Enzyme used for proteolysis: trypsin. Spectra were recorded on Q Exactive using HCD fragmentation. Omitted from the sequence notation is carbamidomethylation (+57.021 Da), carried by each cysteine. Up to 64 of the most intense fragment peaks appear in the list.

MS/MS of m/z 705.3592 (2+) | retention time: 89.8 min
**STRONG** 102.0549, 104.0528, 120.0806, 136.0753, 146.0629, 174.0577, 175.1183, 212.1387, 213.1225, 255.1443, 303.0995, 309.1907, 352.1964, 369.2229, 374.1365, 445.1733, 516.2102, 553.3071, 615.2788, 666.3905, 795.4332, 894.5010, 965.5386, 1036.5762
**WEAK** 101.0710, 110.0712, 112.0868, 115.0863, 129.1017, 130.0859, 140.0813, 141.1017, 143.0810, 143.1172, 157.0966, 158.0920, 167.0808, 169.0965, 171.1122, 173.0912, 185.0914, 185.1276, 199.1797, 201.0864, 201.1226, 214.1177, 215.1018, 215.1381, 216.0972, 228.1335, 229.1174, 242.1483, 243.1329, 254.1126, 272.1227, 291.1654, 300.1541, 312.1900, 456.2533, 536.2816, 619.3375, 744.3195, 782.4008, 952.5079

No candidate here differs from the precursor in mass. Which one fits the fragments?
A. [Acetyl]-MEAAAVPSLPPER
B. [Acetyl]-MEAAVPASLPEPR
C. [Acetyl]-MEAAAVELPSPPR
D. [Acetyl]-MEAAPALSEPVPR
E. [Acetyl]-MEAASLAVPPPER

[Acetyl]-MEAAAVELPSPPR (C).

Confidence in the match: 99%
Ions assigned:
| m/z | ion |
|---|---|
| 175.1183 | y1 |
| 369.2229 | y3 |
| 456.2533 | y4 |
| 553.3071 | y5 |
| 666.3905 | y6 |
| 795.4332 | y7 |
| 894.5010 | y8 |
| 965.5386 | y9 |
| 1036.5762 | y10 |
| 174.0577 | b1 |
| 303.0995 | b2 |
| 374.1365 | b3 |
| 445.1733 | b4 |
| 516.2102 | b5 |
| 615.2788 | b6 |
| 744.3195 | b7 |
| 158.0920 | y1-NH3 |
| 255.1443 | y2-NH3 |
| 352.1964 | y3-NH3 |
| 536.2816 | y5-NH3 |
| 146.0629 | a1 |
| 115.0863 | internal-AA-CO |
| 143.0810 | internal-AA |
| 143.1172 | internal-AV-CO |
| 157.0966 | internal-PS-CO |
| 167.0808 | internal-PS-H2O |
| 171.1122 | internal-AV |
| 173.0912 | internal-EA-CO |
| 185.0914 | internal-PS |
| 201.0864 | internal-EA |
| 201.1226 | internal-VE-CO |
| 214.1177 | internal-AAA |
| 215.1381 | internal-EL-CO |
| 229.1174 | internal-VE |
| 242.1483 | internal-AAV |
| 243.1329 | internal-EL |
| 254.1126 | internal-EAA-H2O |
| 272.1227 | internal-EAA |
| 300.1541 | internal-AVE |
| 102.0549 | immonium E |
| 104.0528 | immonium M |
| 112.0868 | immonium R-NH3 |